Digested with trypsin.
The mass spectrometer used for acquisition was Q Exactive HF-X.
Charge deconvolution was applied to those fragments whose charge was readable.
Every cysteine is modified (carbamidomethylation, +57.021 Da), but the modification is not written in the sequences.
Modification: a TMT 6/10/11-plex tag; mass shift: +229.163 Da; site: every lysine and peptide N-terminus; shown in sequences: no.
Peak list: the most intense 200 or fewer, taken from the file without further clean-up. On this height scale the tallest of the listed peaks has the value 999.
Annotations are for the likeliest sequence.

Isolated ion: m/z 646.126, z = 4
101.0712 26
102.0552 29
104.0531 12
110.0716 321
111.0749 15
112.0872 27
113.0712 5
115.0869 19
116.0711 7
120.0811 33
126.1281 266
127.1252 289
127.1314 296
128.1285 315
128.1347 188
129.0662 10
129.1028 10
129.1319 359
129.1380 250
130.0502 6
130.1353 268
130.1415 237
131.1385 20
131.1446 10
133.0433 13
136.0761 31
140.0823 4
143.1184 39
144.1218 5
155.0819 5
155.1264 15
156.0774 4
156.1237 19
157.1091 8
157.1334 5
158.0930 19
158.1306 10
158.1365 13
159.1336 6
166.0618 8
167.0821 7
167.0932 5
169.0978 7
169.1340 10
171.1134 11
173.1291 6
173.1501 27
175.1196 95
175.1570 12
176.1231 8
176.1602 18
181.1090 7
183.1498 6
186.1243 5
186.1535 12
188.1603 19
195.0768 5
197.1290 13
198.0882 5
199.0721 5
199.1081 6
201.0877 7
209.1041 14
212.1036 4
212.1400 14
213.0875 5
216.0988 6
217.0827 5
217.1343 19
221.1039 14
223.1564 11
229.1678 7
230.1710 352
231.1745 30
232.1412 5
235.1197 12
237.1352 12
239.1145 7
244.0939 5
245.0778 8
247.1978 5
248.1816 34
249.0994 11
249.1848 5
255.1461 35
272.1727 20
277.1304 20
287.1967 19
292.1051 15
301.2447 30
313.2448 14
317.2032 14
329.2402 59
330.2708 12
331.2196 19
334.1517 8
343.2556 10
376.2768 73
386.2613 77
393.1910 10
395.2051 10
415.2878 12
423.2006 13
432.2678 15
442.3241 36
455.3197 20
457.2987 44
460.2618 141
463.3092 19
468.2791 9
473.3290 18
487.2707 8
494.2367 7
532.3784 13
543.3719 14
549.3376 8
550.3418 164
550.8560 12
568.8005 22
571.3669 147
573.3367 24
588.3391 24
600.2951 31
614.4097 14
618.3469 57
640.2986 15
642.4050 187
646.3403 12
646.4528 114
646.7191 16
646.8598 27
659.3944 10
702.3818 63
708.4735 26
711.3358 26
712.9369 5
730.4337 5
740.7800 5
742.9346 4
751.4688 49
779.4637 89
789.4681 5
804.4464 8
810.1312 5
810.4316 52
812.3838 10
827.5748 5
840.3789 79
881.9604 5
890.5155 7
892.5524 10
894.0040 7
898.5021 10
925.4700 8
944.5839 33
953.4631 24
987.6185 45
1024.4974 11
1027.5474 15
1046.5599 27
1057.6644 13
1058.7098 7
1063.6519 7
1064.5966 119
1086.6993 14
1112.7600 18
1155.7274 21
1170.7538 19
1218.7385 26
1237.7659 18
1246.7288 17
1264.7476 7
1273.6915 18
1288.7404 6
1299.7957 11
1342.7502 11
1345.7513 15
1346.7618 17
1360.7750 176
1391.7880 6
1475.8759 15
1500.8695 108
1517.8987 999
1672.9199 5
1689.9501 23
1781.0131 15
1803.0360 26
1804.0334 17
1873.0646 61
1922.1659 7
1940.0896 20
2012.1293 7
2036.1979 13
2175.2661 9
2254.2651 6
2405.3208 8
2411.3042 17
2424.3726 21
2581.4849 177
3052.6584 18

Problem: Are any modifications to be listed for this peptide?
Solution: Modifications to report: none.

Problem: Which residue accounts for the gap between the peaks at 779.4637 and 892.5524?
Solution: The distance between the peaks is 113.0887, which fits the residue mass of leucine or isoleucine (L/I), 113.0841.

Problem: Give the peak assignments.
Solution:
imm E	102.0552
imm H	110.0716
imm H+i	111.0749
imm R-NH3	112.0872
tag reporter	126.1281
tag reporter	127.1252
tag reporter	127.1314
tag reporter	128.1285
tag reporter	128.1347
tag reporter	129.1319
tag reporter	129.1380
tag reporter	130.1353
tag reporter	130.1415
tag reporter	131.1385
tag reporter	131.1446
imm C(cam)	133.0433
int LG-CO	143.1184
int LG-CO+i	144.1218
y1-H2O	157.1091
y1-NH3	158.0930
int PA	169.0978
int LG	171.1134
y1	175.1196
y1+i	176.1231
int AH-CO	181.1090
int EA	201.0877
int AH	209.1041
int DP	213.0875
cleaved tag	230.1710
cleaved tag+i	231.1745
y2-NH3	255.1461
y2	272.1727
a1	301.2447
b1	329.2402
int HLGD	423.2006
b2	442.3241
int PK	455.3197
a3	543.3719
b3	571.3669
y5	600.2951
a4	614.4097
b4	642.4050
int PKPR	708.4735
a5	751.4688
b5	779.4637
y7	810.4316
b6	892.5524
y9-NH3	1046.5599
b8	1064.5966
y11	1517.8987
y13-NH3	1672.9199
y13	1689.9501
y14	1803.0360
y14+i	1804.0334
y15	1940.0896
parent	2581.4849

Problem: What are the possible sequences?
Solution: VLEAHLGDPKPRPLPACPR, probability 99%

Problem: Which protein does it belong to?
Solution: Membrane-bound transcription factor site-1 protease (MBTPS1, Q14703), residues 911 to 929.

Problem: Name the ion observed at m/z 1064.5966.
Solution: The peak at m/z 1064.5966 belongs to b8, i.e. the first 8 residues (VLEAHLGD), charge 1+.

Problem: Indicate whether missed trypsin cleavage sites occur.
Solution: Zero missed sites.